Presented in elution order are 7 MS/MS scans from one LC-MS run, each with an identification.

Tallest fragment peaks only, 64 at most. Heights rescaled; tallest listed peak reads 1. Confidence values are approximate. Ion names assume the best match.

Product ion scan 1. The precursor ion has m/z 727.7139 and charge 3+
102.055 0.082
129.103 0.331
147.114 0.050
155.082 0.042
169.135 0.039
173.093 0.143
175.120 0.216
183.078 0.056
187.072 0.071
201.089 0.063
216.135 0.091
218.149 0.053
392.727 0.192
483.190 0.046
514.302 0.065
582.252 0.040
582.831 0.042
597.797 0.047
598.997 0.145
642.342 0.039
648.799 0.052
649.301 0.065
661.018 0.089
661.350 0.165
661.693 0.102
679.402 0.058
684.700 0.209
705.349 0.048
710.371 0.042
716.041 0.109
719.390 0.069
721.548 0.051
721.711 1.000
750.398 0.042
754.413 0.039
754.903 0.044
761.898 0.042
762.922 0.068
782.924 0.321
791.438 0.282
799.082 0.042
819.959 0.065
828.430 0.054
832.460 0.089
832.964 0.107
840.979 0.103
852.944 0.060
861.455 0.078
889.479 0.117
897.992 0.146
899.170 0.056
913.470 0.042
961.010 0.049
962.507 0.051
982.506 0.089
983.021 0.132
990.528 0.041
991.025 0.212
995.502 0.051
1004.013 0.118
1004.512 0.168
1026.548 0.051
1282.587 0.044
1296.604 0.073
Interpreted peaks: 175.120 y1, 514.302 y4, 392.727 y6++, 762.922 y12++, 791.438 y13++, 840.979 y14++, 897.992 y15++, 962.507 y16++, 991.025 y17++, 661.018 y17+++, 1026.548 y18++, 684.700 y18+++, 201.089 b2, 1004.013 b18++, 754.413 y12-NH3++, 782.924 y13-NH3++, 832.460 y14-NH3++, 889.479 y15-NH3++, 982.506 y17-NH3++, 183.078 b2-H2O, 483.190 b5-H2O, 582.252 b6-H2O, 995.502 b18-NH3++, 102.055 a1, 173.093 a2, 721.711 precursor-H2O+++, 187.072 internal-GE, 661.350 y17+++ M+1, 832.964 y14-NH3++ M+1, 1004.512 b18++ M+1
Leading candidate: EAGENVGGLWVRENRPLER 99%

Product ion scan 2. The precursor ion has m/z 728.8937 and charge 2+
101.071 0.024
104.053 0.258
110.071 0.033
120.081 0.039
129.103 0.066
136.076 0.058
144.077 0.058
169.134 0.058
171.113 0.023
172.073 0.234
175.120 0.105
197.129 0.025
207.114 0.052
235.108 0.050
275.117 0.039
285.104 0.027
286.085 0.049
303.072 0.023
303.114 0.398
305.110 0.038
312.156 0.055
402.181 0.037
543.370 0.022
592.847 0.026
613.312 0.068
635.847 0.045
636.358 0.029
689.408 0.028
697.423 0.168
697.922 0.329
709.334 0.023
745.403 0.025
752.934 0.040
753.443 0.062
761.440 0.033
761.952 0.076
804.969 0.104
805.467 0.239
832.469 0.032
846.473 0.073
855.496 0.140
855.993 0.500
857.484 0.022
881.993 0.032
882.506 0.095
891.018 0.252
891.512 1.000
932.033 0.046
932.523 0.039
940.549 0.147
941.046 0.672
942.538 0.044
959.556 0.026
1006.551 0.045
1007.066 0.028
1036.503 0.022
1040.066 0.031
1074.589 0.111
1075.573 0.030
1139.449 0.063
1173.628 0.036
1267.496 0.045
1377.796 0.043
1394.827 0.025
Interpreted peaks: 175.120 y1, 846.473 y8, 959.556 y9, 1074.589 y10, 635.847 y12++, 942.538 y9-NH3
Leading candidate: GEPVDITTDGLLAR 90%

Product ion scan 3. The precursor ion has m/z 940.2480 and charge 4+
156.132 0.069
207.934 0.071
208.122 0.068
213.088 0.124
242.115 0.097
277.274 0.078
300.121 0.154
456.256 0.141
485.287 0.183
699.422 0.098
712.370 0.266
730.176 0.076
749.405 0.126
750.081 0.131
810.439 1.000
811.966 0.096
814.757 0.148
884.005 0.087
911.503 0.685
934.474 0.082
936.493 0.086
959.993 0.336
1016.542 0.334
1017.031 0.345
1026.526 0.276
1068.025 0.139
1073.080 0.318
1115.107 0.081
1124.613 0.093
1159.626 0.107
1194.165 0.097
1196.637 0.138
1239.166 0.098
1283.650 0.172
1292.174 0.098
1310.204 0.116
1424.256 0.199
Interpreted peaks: 485.287 y5, 699.422 y7, 911.503 y9, 456.256 y9++, 1026.526 y10, 1196.637 y12, 1283.650 y13, 712.370 b14++, 810.439 b16++, 959.993 b19++, 1016.542 b20++, 1073.080 b21++, 749.405 b22+++, 1310.204 b27++, 1424.256 b29++, 1115.107 b22-NH3++, 213.088 internal-DP, 300.121 internal-PSD
Leading candidate: AAEVRRENGLAANAPVPSDLITASASGLDPDITPAAAR 90%

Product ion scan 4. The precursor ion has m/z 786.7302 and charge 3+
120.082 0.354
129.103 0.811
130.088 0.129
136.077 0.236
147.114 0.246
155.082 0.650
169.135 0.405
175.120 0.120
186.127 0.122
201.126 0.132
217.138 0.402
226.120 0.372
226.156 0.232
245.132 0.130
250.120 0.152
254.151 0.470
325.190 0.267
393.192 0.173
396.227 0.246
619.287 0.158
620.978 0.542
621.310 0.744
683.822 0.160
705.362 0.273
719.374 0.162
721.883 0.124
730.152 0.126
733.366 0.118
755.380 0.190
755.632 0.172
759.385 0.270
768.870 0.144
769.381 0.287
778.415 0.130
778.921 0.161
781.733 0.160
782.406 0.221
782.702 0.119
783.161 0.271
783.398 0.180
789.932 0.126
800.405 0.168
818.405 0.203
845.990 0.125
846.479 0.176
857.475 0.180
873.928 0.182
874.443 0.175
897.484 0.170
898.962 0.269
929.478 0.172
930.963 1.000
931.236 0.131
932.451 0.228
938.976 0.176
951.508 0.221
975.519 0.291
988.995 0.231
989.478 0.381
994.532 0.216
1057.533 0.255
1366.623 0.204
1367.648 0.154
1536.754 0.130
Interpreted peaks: 175.120 y1, 393.192 y6++, 932.451 y7, 1366.623 y11, 683.822 y11++, 768.870 y13++, 818.405 y14++, 930.963 y16++, 1057.533 y19++, 705.362 y19+++, 245.132 b2, 873.928 y15-NH3++, 898.962 y16-CH4SO++, 217.138 a2, 254.151 internal-PGV, 325.190 internal-VPQ, 396.227 internal-PQVA, 120.082 immonium F
Leading candidate: LMPGVPQVAVFDTAFHQTM[+15.9949]PR 90%

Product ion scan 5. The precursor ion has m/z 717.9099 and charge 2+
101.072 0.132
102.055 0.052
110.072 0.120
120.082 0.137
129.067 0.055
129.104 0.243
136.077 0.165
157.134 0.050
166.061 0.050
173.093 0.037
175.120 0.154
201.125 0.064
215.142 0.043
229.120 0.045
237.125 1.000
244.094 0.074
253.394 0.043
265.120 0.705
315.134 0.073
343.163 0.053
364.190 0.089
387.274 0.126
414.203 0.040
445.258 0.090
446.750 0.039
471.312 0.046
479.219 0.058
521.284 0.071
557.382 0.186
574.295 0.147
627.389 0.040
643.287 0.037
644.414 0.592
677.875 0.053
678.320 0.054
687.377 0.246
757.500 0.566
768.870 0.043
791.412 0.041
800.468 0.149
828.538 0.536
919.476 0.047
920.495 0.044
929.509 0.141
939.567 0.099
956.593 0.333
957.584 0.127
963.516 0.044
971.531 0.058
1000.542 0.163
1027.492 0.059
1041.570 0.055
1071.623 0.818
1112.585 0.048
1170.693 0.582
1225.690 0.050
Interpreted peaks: 175.120 y1, 387.274 y3, 557.382 y5, 644.414 y6, 757.500 y7, 828.538 y8, 956.593 y9, 1071.623 y10, 1170.693 y11, 265.120 b2, 364.190 b3, 479.219 b4, 678.320 b6, 627.389 y6-NH3, 939.567 y9-NH3, 237.125 a2, 201.125 internal-LS, 244.094 internal-DQ, 315.134 internal-DQA, 343.163 internal-VDQ, 414.203 internal-VDQA, 101.072 immonium Q, 136.077 immonium Y
Leading candidate: TYVDQALSGILVR 99%
Probable co-eluting peptide: GAEEKVKALDIAEILEQARA/3 at m/z 718.73, with 129.067 b2, 445.258 y4, 574.295 y5, 800.468 y7, 929.509 y8, 1041.570 b10, 1225.690 b12

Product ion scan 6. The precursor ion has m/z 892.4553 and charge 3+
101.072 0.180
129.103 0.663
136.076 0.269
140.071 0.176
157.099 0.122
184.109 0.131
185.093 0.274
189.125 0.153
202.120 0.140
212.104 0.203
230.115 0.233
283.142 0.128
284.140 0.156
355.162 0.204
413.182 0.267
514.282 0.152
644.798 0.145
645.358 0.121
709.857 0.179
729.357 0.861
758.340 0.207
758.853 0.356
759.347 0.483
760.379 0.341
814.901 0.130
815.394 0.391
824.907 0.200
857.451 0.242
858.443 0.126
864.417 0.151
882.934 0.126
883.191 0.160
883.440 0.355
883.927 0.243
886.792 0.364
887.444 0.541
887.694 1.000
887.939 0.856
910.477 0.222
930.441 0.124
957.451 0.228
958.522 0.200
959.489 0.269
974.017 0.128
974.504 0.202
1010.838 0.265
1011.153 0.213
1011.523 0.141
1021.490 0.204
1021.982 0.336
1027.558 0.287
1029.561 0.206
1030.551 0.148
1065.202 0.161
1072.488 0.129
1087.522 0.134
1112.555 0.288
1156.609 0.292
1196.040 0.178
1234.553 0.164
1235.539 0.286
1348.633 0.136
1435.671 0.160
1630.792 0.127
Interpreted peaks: 729.357 y6, 857.451 y7, 1027.558 y9, 514.282 y9++, 1156.609 y10, 883.440 y15++, 212.104 b2, 283.142 b3, 910.477 b8, 760.379 b13++, 824.907 b14++, 974.017 b17++, 1630.792 b14-H2O, 184.109 a2, 886.792 precursor-NH3+++, 101.072 immonium Q, 136.076 immonium Y
Leading candidate: NPADRIKDFAEYVEGLKPEEAQR 90%

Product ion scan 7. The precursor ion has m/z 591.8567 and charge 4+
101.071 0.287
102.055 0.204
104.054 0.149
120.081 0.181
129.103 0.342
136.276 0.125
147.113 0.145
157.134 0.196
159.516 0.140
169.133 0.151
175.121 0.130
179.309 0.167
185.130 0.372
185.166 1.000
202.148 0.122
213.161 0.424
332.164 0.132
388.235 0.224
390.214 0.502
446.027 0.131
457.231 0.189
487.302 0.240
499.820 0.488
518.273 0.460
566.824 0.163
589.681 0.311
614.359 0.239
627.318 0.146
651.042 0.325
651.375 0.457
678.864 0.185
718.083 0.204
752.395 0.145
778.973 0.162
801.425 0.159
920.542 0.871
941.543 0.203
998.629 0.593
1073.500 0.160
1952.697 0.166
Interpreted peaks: 147.113 y1, 998.629 y9, 499.820 y9++, 778.973 y14++, 920.542 y16++, 718.083 y19+++, 213.161 b2, 129.103 y1-H2O, 185.166 a2, 101.071 immonium Q, 102.055 immonium E
Leading candidate: VLAIQPWDKTTLPSIEKAILK 90%

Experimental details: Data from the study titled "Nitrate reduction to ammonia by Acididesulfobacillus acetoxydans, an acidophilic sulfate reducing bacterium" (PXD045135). The biological source of the sample is Acididesulfobacillus acetoxydans. Sample conditions: strain: DSM 29876; material: cells; medium: anoxic basal medium with glycerol and yeast extract; time: mid-exponential phase; treatment: sulfate as electron acceptor (20 mM sulfate). Proteolysis was carried out with trypsin. MS2 spectra: HCD, acquired on Orbitrap Exploris 480.